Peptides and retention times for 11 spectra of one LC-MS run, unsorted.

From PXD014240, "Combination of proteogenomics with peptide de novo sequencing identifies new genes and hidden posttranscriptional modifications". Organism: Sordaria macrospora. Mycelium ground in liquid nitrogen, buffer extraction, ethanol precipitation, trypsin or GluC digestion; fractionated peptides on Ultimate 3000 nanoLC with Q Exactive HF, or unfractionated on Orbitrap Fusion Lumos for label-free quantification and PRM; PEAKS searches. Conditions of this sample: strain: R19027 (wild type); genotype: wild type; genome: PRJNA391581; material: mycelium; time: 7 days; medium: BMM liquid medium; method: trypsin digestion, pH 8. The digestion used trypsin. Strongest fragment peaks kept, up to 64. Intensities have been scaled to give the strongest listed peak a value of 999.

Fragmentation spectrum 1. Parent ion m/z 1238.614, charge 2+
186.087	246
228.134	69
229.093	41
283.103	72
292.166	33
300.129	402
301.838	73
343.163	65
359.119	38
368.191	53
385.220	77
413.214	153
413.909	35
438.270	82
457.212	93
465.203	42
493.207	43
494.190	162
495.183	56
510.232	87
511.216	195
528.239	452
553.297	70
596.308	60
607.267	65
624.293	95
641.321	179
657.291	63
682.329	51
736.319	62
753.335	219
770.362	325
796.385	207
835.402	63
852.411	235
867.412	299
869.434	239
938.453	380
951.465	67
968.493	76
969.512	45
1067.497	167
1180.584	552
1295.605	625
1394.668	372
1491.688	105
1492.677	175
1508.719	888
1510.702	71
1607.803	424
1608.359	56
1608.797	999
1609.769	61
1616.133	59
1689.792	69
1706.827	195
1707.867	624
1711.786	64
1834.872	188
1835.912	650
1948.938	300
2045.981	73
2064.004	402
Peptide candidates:
* ANNLDIEVVNVDLEAANEDYKK | 99%
Marked peaks: 438.270 [y3 +YKK]; 553.297 [y4 +D]; 682.329 [y5 +E]; 796.385 [y6 +N]; 867.412 [y7 +A]; 938.453 [y8 +A]; 1067.497 [y9 +E]; 1180.584 [y10 +L]; 1295.605 [y11 +D]; 1394.668 [y12 +V]; 1508.719 [y13 +N]; 1607.803 [y14 +V]; 1706.827 [y15 +V]; 1835.912 [y16 +E]; 2064.004 [y18 +DI]; 186.087 [b2 +AN]; 300.129 [b3 +N]; 413.214 [b4 +L]; 528.239 [b5 +D]; 641.321 [b6 +I]; 770.362 [b7 +E]; 869.434 [b8 +V]; 968.493 [b9 +V]; 1491.688 [y13-NH3]; 2045.981 [y18-H2O]; 283.103 [b3-NH3]; 510.232 [b5-H2O]; 511.216 [b5-NH3]; 624.293 [b6-NH3]; 753.335 [b7-NH3]; 852.411 [b8-NH3]; 951.465 [b9-NH3]; 385.220 [a4]; 228.134 [internal NL]; 229.093 [internal NN]; 292.166 [internal YK]; 343.163 [internal NLD]; 359.119 [internal NED]
Retention time: 64.7 min

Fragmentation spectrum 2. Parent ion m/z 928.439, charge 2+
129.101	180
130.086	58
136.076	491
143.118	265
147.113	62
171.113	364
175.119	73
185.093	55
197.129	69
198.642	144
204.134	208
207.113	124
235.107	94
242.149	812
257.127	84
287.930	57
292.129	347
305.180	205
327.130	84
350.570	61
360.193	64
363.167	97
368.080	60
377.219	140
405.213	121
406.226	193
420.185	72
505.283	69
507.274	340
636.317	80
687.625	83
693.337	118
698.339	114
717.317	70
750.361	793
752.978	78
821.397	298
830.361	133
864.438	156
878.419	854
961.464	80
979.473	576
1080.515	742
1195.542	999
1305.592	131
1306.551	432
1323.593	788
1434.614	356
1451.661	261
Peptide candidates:
* GIAYQQDTTGAGGETTTGK | 99%
Marked peaks: 147.113 [y1 +K]; 204.134 [y2 +G]; 305.180 [y3 +T]; 406.226 [y4 +T]; 507.274 [y5 +T]; 636.317 [y6 +E]; 693.337 [y7 +G]; 750.361 [y8 +G]; 821.397 [y9 +A]; 878.419 [y10 +G]; 979.473 [y11 +T]; 1080.515 [y12 +T]; 1195.542 [y13 +D]; 1323.593 [y14 +Q]; 1451.661 [y15 +Q]; 171.113 [b2 +GI]; 242.149 [b3 +A]; 405.213 [b4 +Y]; 129.101 [y1-H2O]; 130.086 [y1-NH3]; 961.464 [y11-H2O]; 1305.592 [y14-H2O]; 1306.551 [y14-NH3]; 1434.614 [y15-NH3]; 717.317 [y15-H2O²⁺]; 143.118 [a2]; 377.219 [a4]; 207.113 [internal AY-CO]; 235.107 [internal AY]; 292.129 [internal YQ]; 363.167 [internal AYQ]; 420.185 [internal YQQ]; 136.076 [Y immonium]
Retention time: 21.2 min

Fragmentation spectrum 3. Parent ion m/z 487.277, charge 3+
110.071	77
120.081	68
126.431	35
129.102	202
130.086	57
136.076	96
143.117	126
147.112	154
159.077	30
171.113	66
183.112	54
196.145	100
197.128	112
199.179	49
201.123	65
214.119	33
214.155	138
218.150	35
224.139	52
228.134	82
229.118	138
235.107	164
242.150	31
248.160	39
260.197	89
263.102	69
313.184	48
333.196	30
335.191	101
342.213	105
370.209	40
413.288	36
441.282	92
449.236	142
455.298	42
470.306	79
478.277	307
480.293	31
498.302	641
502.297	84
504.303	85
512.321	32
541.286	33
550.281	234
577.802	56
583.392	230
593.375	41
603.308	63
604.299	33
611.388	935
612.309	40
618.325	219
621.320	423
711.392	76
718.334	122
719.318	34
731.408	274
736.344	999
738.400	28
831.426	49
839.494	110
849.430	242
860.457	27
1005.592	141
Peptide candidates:
* KGGVVGILDATNSTK | 99%
Marked peaks: 147.112 [y1 +K]; 248.160 [y2 +T]; 335.191 [y3 +S]; 449.236 [y4 +N]; 550.281 [y5 +T]; 621.320 [y6 +A]; 736.344 [y7 +D]; 849.430 [y8 +L]; 342.213 [b4]; 441.282 [b5 +V]; 498.302 [b6 +G]; 611.388 [b7 +I]; 839.494 [b9 +LD]; 129.102 [y1-H2O]; 130.086 [y1-NH3]; 603.308 [y6-H2O]; 604.299 [y6-NH3]; 718.334 [y7-H2O]; 719.318 [y7-NH3]; 831.426 [y8-H2O]; 480.293 [b6-H2O]; 593.375 [b7-H2O]; 413.288 [a5]; 470.306 [a6]; 583.392 [a7]; 143.117 [internal GI-CO]; 171.113 [internal GI]; 201.123 [internal LD-CO]; 214.119 [internal GGV]; 229.118 [internal LD]; 313.184 [internal GGVV]
Retention time: 33.3 min

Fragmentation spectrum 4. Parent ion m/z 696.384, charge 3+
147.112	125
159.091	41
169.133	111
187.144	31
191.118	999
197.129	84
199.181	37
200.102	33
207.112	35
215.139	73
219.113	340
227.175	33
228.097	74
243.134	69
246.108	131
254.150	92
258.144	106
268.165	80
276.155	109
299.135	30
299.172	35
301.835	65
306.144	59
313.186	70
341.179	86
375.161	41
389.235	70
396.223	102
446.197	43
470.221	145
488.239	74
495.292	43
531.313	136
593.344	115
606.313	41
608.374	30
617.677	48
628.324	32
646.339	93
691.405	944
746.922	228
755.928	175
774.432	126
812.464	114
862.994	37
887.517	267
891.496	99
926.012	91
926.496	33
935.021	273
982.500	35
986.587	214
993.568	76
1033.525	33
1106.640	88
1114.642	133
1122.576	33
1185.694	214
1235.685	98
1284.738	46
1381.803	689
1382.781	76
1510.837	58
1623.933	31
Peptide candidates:
* AFSGTLEPVAQVLKDAAIEK | 99%
Marked peaks: 147.112 [y1 +K]; 276.155 [y2 +E]; 389.235 [y3 +I]; 531.313 [y5 +AA]; 646.339 [y6 +D]; 774.432 [y7 +K]; 887.517 [y8 +L]; 986.587 [y9 +V]; 1114.642 [y10 +Q]; 1185.694 [y11 +A]; 593.344 [y11²⁺]; 1284.738 [y12 +V]; 1381.803 [y13 +P]; 691.405 [y13²⁺]; 1510.837 [y14 +E]; 755.928 [y14²⁺]; 1623.933 [y15 +L]; 812.464 [y15²⁺]; 862.994 [y16²⁺ +T]; 891.496 [y17²⁺ +G]; 935.021 [y18²⁺ +S]; 219.113 [b2 +AF]; 306.144 [b3 +S]; 258.144 [y2-H2O]; 628.324 [y6-H2O]; 746.922 [y14-H2O²⁺]; 926.012 [y18-H2O²⁺]; 926.496 [y18-NH3²⁺]; 446.197 [b5-H2O]; 191.118 [a2]; 169.133 [internal PV-CO]; 187.144 [internal TL-CO]; 197.129 [internal PV]; 200.102 [internal AQ]; 215.139 [internal TL]; 228.097 [internal SGT-H2O]; 243.134 [internal LE]; 246.108 [internal SGT]; 268.165 [internal PVA]; 299.172 [internal VAQ]; 396.223 [internal PVAQ]; 495.292 [internal PVAQV]; 608.374 [internal PVAQVL]
Retention time: 75.2 min

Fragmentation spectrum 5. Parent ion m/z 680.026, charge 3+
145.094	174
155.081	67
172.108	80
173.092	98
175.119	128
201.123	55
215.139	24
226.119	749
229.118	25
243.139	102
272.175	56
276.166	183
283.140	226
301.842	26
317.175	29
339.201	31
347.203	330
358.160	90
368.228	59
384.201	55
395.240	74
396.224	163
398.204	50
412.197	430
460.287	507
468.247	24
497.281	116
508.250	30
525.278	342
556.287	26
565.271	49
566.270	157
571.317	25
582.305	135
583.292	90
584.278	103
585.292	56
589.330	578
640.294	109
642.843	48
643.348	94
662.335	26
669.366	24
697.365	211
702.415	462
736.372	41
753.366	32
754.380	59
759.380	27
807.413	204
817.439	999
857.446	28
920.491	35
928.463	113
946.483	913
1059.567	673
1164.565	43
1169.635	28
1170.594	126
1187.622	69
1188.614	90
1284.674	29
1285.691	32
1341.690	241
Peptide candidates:
* TAPQWIGPQLEDLELATR | 99%
Marked peaks: 175.119 [y1 +R]; 276.166 [y2 +T]; 347.203 [y3 +A]; 460.287 [y4 +L]; 589.330 [y5 +E]; 702.415 [y6 +L]; 817.439 [y7 +D]; 946.483 [y8 +E]; 1059.567 [y9 +L]; 1187.622 [y10 +Q]; 1284.674 [y11 +P]; 642.843 [y11²⁺]; 1341.690 [y12 +G]; 173.092 [b2 +TA]; 398.204 [b4 +PQ]; 584.278 [b5 +W]; 697.365 [b6 +I]; 754.380 [b7 +G]; 571.317 [y5-H2O]; 1170.594 [y10-NH3]; 155.081 [b2-H2O]; 566.270 [b5-H2O]; 736.372 [b7-H2O]; 145.094 [a2]; 556.287 [a5]; 669.366 [a6]; 201.123 [internal DL-CO]; 226.119 [internal PQ]; 229.118 [internal DL]; 283.140 [internal GPQ]; 339.201 [internal PQL]; 358.160 [internal LED]; 396.224 [internal IGPQ]; 412.197 [internal PQW]; 468.247 [internal PQLE]; 525.278 [internal PQWI]; 582.305 [internal PQWIG]
Retention time: 84.2 min

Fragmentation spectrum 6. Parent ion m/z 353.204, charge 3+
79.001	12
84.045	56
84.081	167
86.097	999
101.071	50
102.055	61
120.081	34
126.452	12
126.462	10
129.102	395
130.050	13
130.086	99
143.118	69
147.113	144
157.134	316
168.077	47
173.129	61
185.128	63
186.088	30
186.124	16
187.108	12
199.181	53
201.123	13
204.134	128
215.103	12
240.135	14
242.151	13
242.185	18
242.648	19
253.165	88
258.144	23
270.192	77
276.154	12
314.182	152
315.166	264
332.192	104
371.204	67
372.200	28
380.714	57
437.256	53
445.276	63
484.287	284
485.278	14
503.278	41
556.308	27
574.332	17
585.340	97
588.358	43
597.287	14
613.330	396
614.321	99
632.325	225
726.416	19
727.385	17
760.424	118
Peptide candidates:
* LRVDEIQGK | 99%
Marked peaks: 147.113 [y1 +K]; 204.134 [y2 +G]; 332.192 [y3 +Q]; 445.276 [y4 +I]; 270.192 [b2 +LR]; 484.287 [b4 +VD]; 242.648 [b4²⁺]; 613.330 [b5 +E]; 726.416 [b6 +I]; 129.102 [y1-H2O]; 130.086 [y1-NH3]; 186.124 [y2-H2O]; 187.108 [y2-NH3]; 314.182 [y3-H2O]; 315.166 [y3-NH3]; 556.308 [y5-H2O]; 253.165 [b2-NH3]; 186.088 [internal QG]; 215.103 [internal VD]; 242.151 [internal IQ]; 371.204 [internal RVD]; 84.045 [E-H2O immonium]; 84.081 [K-NH3 immonium]; 86.097 [L/I immonium]; 101.071 [Q immonium]; 102.055 [E immonium]
Retention time: 15.7 min

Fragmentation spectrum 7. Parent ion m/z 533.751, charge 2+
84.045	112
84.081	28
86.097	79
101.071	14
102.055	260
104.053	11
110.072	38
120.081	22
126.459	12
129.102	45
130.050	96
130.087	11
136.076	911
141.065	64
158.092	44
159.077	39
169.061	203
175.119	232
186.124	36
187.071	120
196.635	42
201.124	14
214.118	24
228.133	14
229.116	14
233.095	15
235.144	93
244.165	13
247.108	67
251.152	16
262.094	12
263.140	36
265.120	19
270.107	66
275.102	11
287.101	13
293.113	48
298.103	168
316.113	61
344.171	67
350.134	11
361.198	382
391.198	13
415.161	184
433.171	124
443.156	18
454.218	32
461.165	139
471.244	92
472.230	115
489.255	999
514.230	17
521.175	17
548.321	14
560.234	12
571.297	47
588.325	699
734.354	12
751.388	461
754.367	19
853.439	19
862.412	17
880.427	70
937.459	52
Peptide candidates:
* EGEYVQWR | 99%
Marked peaks: 175.119 [y1 +R]; 361.198 [y2 +W]; 489.255 [y3 +Q]; 588.325 [y4 +V]; 751.388 [y5 +Y]; 880.427 [y6 +E]; 937.459 [y7 +G]; 187.071 [b2 +EG]; 316.113 [b3 +E]; 158.092 [y1-NH3]; 344.171 [y2-NH3]; 471.244 [y3-H2O]; 472.230 [y3-NH3]; 571.297 [y4-NH3]; 734.354 [y5-NH3]; 862.412 [y6-H2O]; 169.061 [b2-H2O]; 298.103 [b3-H2O]; 461.165 [b4-H2O]; 560.234 [b5-H2O]; 102.055 [a1]; 159.077 [a2]; 228.133 [internal VQ]; 235.144 [internal YV-CO]; 263.140 [internal YV]; 265.120 [internal EY-CO]; 275.102 [internal EY-H2O]; 293.113 [internal EY]; 350.134 [internal GEY]; 391.198 [internal YVQ]; 84.045 [E-H2O immonium]; 101.071 [Q immonium]; 136.076 [Y immonium]
Retention time: 32.2 min

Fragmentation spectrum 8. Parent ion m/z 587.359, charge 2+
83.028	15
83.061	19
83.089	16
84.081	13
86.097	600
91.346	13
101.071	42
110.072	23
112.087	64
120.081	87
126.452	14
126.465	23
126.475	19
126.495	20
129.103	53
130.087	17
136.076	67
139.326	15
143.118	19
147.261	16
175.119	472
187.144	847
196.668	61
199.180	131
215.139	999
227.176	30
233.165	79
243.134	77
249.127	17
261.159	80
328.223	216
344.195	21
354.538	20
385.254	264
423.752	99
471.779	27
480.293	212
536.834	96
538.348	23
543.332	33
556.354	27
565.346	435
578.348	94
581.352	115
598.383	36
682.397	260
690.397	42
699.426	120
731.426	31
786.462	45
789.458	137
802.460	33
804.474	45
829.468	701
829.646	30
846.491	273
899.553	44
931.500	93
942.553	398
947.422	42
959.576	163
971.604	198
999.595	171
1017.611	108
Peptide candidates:
* TLIFTGRPLR | 99%
Marked peaks: 175.119 [y1 +R]; 385.254 [y3 +PL]; 598.383 [y5 +GR]; 699.426 [y6 +T]; 846.491 [y7 +F]; 423.752 [y7²⁺]; 959.576 [y8 +I]; 480.293 [y8²⁺]; 536.834 [y9²⁺ +L]; 215.139 [b2 +TL]; 328.223 [b3 +I]; 789.458 [b7]; 999.595 [b9 +PL]; 581.352 [y5-NH3]; 682.397 [y6-NH3]; 829.468 [y7-NH3]; 942.553 [y8-NH3]; 471.779 [y8-NH3²⁺]; 187.144 [a2]; 971.604 [a9]; 578.348 [parent-H2O²⁺]; 199.180 [internal LI-CO]; 227.176 [internal LI]; 233.165 [internal IF-CO]; 261.159 [internal IF]; 86.097 [L/I immonium]; 112.087 [R-NH3 immonium]; 120.081 [F immonium]
Retention time: 38.3 min

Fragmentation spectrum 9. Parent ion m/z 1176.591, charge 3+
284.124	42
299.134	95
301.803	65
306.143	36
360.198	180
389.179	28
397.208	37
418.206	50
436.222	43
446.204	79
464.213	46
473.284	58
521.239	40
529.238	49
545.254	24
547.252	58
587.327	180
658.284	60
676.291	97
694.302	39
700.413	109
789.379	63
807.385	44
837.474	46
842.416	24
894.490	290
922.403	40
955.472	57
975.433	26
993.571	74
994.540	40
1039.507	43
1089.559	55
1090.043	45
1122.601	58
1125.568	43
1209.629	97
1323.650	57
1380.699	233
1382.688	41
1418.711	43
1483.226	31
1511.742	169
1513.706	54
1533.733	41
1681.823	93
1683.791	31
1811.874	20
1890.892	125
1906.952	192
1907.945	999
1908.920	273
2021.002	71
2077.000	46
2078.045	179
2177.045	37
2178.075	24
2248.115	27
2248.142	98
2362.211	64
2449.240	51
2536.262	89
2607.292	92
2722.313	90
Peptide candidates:
* SATGFTELDASSLAVGLPEGLMGNSEVGHLNIGAGR | 99%
Marked peaks: 360.198 [y4]; 473.284 [y5 +I]; 587.327 [y6 +N]; 700.413 [y7 +L]; 837.474 [y8 +H]; 894.490 [y9 +G]; 993.571 [y10 +V]; 1122.601 [y11 +E]; 1209.629 [y12 +S]; 1323.650 [y13 +N]; 1380.699 [y14 +G]; 1511.742 [y15 +M]; 1681.823 [y17 +GL]; 1907.945 [y19 +PE]; 2021.002 [y20 +L]; 2078.045 [y21 +G]; 1039.507 [y21²⁺]; 2248.142 [y23 +AV]; 464.213 [b5]; 694.302 [b7 +TE]; 807.385 [b8 +L]; 922.403 [b9 +D]; 1890.892 [y19-NH3]; 299.134 [b4-H2O]; 446.204 [b5-H2O]; 547.252 [b6-H2O]; 676.291 [b7-H2O]; 789.379 [b8-H2O]; 975.433 [b10-H2O]; 436.222 [a5]; 284.124 [internal PEG]; 306.143 [internal TGF]; 397.208 [internal GLPE]
Retention time: 93.0 min

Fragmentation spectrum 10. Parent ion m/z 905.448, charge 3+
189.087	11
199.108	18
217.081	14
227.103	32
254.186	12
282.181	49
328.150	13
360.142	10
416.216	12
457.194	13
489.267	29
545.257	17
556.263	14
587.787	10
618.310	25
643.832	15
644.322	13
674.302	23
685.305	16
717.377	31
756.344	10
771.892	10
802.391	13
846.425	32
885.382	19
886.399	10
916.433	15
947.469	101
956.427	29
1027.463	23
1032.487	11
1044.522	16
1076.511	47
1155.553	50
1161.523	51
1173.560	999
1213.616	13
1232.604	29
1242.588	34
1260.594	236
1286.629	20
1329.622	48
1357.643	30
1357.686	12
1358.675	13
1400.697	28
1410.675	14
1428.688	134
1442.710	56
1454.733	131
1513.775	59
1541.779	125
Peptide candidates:
* SEKAEEKTEEVPAIPETEVEAEAAK | 99%
Marked peaks: 489.267 [y5]; 618.310 [y6 +E]; 717.377 [y7 +V]; 846.425 [y8 +E]; 947.469 [y9 +T]; 1076.511 [y10 +E]; 1173.560 [y11 +P]; 1286.629 [y12 +I]; 643.832 [y12²⁺]; 1357.686 [y13 +A]; 1454.733 [y14 +P]; 217.081 [b2 +SE]; 416.216 [b4 +KA]; 545.257 [b5 +E]; 674.302 [b6 +E]; 802.391 [b7 +K]; 1032.487 [b9 +TE]; 1161.523 [b10 +E]; 1260.594 [b11 +V]; 1357.643 [b12 +P]; 1428.688 [b13 +A]; 1541.779 [b14 +I]; 1155.553 [y11-H2O]; 328.150 [b3-NH3]; 1242.588 [b11-H2O]; 1410.675 [b13-H2O]; 189.087 [a2]; 1232.604 [a11]; 1400.697 [a13]; 1513.775 [a14]; 199.108 [internal PE-CO]; 227.103 [internal PE]; 282.181 [internal PAI]; 360.142 [internal TEE]; 457.194 [internal PETE]; 556.263 [internal PETEV]; 685.305 [internal PETEVE]
Retention time: 38.4 min

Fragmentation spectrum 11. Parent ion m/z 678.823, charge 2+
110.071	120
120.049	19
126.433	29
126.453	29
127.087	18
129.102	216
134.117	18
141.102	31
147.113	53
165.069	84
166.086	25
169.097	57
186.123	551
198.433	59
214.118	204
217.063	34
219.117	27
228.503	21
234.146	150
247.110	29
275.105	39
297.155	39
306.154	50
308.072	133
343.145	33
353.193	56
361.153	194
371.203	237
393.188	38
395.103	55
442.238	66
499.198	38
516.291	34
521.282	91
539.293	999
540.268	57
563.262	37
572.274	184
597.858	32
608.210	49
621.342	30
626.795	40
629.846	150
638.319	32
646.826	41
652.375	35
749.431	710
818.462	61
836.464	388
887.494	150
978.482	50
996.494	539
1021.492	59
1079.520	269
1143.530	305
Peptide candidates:
* NVM(+15.99)C(+57.02)SPLPAHSK | 99%
Marked peaks: 147.113 [y1 +K]; 234.146 [y2 +S]; 371.203 [y3 +H]; 442.238 [y4 +A]; 539.293 [y5 +P]; 652.375 [y6 +L]; 749.431 [y7 +P]; 836.464 [y8 +S]; 996.494 [y9 +C(+57.02)]; 1143.530 [y10 +M(+15.99)]; 572.274 [y10²⁺]; 214.118 [b2 +NV]; 361.153 [b3 +M(+15.99)]; 608.210 [b5 +C(+57.02)S]; 129.102 [y1-H2O]; 353.193 [y3-H2O]; 521.282 [y5-H2O]; 818.462 [y8-H2O]; 978.482 [y9-H2O]; 540.268 [y10-CH4SO²⁺]; 563.262 [y10-H2O²⁺]; 297.155 [b3-CH4SO]; 343.145 [b3-H2O]; 186.123 [a2]; 646.826 [parent-CH4SO²⁺]; 141.102 [internal PA-CO]; 169.097 [internal PA]; 219.117 [internal VM(+15.99)-CO]; 247.110 [internal VM(+15.99)]; 306.154 [internal PAH]; 308.072 [internal M(+15.99)C(+57.02)]; 393.188 [internal PAHS]; 395.103 [internal M(+15.99)C(+57.02)S]; 516.291 [internal PLPAH]; 110.071 [H immonium]
Retention time: 9.5 min